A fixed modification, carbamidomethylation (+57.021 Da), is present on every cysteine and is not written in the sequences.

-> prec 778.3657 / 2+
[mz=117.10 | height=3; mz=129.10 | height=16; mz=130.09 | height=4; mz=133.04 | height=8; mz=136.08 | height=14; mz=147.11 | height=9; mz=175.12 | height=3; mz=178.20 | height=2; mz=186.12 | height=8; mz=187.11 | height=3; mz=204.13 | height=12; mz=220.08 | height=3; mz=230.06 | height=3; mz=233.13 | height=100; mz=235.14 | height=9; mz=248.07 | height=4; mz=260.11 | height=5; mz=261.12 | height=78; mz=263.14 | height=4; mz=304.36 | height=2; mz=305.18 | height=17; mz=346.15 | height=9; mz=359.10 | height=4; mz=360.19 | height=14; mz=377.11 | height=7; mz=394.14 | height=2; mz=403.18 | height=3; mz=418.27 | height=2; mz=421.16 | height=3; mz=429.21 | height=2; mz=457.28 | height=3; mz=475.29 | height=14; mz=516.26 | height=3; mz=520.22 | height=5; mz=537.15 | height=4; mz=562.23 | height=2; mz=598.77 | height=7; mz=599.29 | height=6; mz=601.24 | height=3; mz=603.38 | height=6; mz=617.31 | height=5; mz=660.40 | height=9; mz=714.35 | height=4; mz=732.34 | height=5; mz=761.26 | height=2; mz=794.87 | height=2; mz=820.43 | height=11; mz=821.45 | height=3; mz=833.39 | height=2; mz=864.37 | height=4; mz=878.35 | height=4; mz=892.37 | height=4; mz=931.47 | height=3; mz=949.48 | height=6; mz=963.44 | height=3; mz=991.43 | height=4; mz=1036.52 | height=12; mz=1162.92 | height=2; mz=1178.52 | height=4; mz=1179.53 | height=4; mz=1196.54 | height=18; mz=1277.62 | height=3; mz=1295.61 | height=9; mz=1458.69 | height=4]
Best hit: PYVCSECGKGLTGK, 0.99
PTMs: only the fixed ones; Calculated mass: 1554.7170 Da; Precursor error: -0.1 ppm; Share of listed intensity explained: 84%; Cleavages seen: 12 of 13
Ion assignments:
[mz=117.10 | height=3 | id=?; mz=129.10 | height=16 | id=y1-H2O; mz=130.09 | height=4 | id=y1-NH3; mz=133.04 | height=8 | id=Imm-C(cam); mz=136.08 | height=14 | id=Imm-Y; mz=147.11 | height=9 | id=y1; mz=175.12 | height=3 | id=?; mz=178.20 | height=2 | id=?; mz=186.12 | height=8 | id=y2-H2O; mz=187.11 | height=3 | id=y2-NH3; mz=204.13 | height=12 | id=y2; mz=220.08 | height=3 | id=internal-CS-CO; mz=230.06 | height=3 | id=internal-CS-H2O; mz=233.13 | height=100 | id=a2; mz=235.14 | height=9 | id=internal-YV-CO; mz=248.07 | height=4 | id=internal-CS; mz=260.11 | height=5 | id=internal-VC; mz=261.12 | height=78 | id=b2; mz=263.14 | height=4 | id=internal-YV; mz=304.36 | height=2 | id=?; mz=305.18 | height=17 | id=y3; mz=346.15 | height=9 | id=internal-CGK; mz=359.10 | height=4 | id=internal-CSE-H2O; mz=360.19 | height=14 | id=b3; mz=377.11 | height=7 | id=internal-CSE; mz=394.14 | height=2 | id=?; mz=403.18 | height=3 | id=internal-CGKG; mz=418.27 | height=2 | id=y4; mz=421.16 | height=3 | id=?; mz=429.21 | height=2 | id=?; mz=457.28 | height=3 | id=y5-H2O; mz=475.29 | height=14 | id=y5; mz=516.26 | height=3 | id=?; mz=520.22 | height=5 | id=b4; mz=537.15 | height=4 | id=internal-CSEC; mz=562.23 | height=2 | id=?; mz=598.77 | height=7 | id=y11++; mz=599.29 | height=6 | id=?; mz=601.24 | height=3 | id=?; mz=603.38 | height=6 | id=y6; mz=617.31 | height=5 | id=?; mz=660.40 | height=9 | id=y7; mz=714.35 | height=4 | id=?; mz=732.34 | height=5 | id=?; mz=761.26 | height=2 | id=?; mz=794.87 | height=2 | id=?; mz=820.43 | height=11 | id=y8; mz=821.45 | height=3 | id=?; mz=833.39 | height=2 | id=?; mz=864.37 | height=4 | id=?; mz=878.35 | height=4 | id=?; mz=892.37 | height=4 | id=?; mz=931.47 | height=3 | id=y9-H2O; mz=949.48 | height=6 | id=y9; mz=963.44 | height=3 | id=?; mz=991.43 | height=4 | id=?; mz=1036.52 | height=12 | id=y10; mz=1162.92 | height=2 | id=?; mz=1178.52 | height=4 | id=y11-H2O; mz=1179.53 | height=4 | id=y11-NH3; mz=1196.54 | height=18 | id=y11; mz=1277.62 | height=3 | id=?; mz=1295.61 | height=9 | id=y12; mz=1458.69 | height=4 | id=?]

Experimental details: Recorded for this sample: run type: standard. For these spectra the fragmentation method was HCD. Material: synthetic peptides.